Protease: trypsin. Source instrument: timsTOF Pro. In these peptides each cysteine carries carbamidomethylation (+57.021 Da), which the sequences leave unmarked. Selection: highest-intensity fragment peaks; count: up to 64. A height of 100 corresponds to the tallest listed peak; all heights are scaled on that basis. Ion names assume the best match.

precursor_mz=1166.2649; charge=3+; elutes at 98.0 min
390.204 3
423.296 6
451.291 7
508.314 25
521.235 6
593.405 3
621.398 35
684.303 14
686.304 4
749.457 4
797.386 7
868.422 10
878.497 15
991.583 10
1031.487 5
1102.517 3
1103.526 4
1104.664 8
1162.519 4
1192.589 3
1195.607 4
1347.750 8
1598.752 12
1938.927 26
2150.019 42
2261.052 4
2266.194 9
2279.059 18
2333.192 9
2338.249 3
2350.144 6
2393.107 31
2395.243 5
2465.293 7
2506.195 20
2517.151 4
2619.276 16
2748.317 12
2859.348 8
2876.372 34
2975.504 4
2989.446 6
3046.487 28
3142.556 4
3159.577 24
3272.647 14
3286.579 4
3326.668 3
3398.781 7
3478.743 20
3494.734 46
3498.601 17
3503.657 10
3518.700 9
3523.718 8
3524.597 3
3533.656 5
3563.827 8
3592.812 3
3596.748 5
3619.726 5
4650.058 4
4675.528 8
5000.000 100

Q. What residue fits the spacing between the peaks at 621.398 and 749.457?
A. Measured gap 128.059 versus residue mass 128.059: a match to glutamine (Q).

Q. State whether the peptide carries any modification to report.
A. Yes. What should be reported: cyclisation to pyroglutamate on the N-terminus.

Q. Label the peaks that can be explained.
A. 521.24 y4; 684.30 y5; 797.39 y6; 868.42 y7; 1031.49 y8; 1102.52 y9; 1598.75 y14; 1938.93 y17; 2150.02 y19; 2279.06 y20; 2393.11 y21; 2506.20 y22; 2619.28 y23; 2748.32 y24; 2876.37 y25; 2989.45 y26; 3046.49 y27; 3159.58 y28; 3272.65 y29; 451.29 b4; 508.31 b5; 621.40 b6; 749.46 b7; 878.50 b8; 991.58 b9; 1104.66 b10; 1347.75 b12; 2266.19 b21; 2395.24 b22; 2261.05 y20-H2O; 2859.35 y25-NH3; 3142.56 y28-NH3; 423.30 a4; 593.41 a6; 1103.53 y9 iso1

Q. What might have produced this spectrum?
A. [-17.0265]-QILLGIQELLNEPNPKDPAQAEAYAIYMQDK
Estimated confidence: secure
Runners-up: none close